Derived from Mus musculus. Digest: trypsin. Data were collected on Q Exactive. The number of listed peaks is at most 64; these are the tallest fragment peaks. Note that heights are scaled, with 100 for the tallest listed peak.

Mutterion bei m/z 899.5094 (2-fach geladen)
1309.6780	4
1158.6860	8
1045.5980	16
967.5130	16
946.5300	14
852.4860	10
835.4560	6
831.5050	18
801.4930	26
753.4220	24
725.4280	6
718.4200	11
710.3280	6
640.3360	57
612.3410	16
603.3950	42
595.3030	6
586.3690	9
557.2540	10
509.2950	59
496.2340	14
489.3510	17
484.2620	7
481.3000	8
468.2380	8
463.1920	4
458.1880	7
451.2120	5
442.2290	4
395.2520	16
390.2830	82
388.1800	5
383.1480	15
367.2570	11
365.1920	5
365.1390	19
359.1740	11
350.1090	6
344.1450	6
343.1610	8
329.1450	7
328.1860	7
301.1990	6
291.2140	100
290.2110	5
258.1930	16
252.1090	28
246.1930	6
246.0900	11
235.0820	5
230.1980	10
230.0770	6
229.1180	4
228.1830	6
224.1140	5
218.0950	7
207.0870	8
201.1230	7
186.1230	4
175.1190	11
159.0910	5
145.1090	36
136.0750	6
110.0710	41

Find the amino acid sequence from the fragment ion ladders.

The precursor ion (m/z 899.5094, charge 2+) has a neutral mass of 1797.004 Da.

y series, C-terminal residue first, counted from water plus a proton (19.018):
y1 291.2140: +272.1962 = K(+144.10)
y2 390.2830: +99.0690 = V
y3 489.3510: +99.0680 = V
y4 603.3950: +114.0440 = N
y5 718.4200: +115.0250 = D
y6 831.5050: +113.0850 = L/I
y7 946.5300: +115.0250 = D
y8 1045.5980: +99.0680 = V
y9 1158.6860: +113.0880 = L/I
Taking the last y ion from MH+ leaves 639.33 = an unread stretch

b series | from N-terminus | start H+ (1.007):
b1 258.1930: +257.1857 = L/I with the terminal +144.10
b2 395.2520: +137.0590 = H
b3 509.2950: +114.0430 = N
b4 640.3360: +131.0410 = M
b5 753.4220: +113.0860 = L/I
b6 852.4860: +99.0640 = V
b7 967.5130: +115.0270 = D
b ion 1309.6780: +342.1650 = a mass that would fit R + W
From the final b ion to the whole peptide (MH+ minus water): 470.32 = an unread stretch

matched_peptide = (+144.10)-LHNMIVDLDNVVK(+144.10); calculated_mass = 1797.006 Da. These steps cannot tell L from I.

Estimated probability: 99%
Peak identities: y1 = 291.2140, y2 = 390.2830, y3 = 489.3510, y4 = 603.3950, y5 = 718.4200, y6 = 831.5050, y7 = 946.5300, y8 = 1045.5980, y9 = 1158.6860, b1 = 258.1930, b2 = 395.2520, b3 = 509.2950, b4 = 640.3360, b5 = 753.4220, b6 = 852.4860, b7 = 967.5130, b7^2+ = 484.2620, b10 = 1309.6780, y4-NH3 = 586.3690, b6-NH3 = 835.4560, a1 = 230.1980, a2 = 367.2570, a3 = 481.3000, a4 = 612.3410, a5 = 725.4280, DL-CO internal = 201.1230, NM-CO internal = 218.0950, HN-CO internal = 224.1140, DL internal = 229.1180, DN internal = 230.0770, NM internal = 246.0900, HN internal = 252.1090, IVD internal = 328.1860, DNV internal = 329.1450, LDN internal = 343.1610, DLD internal = 344.1450, NMI internal = 359.1740, HNM internal = 383.1480, LDNV internal = 442.2290, DLDN internal = 458.1880, HNMI internal = 496.2340, imm. H = 110.0710, cleaved tag = 145.1090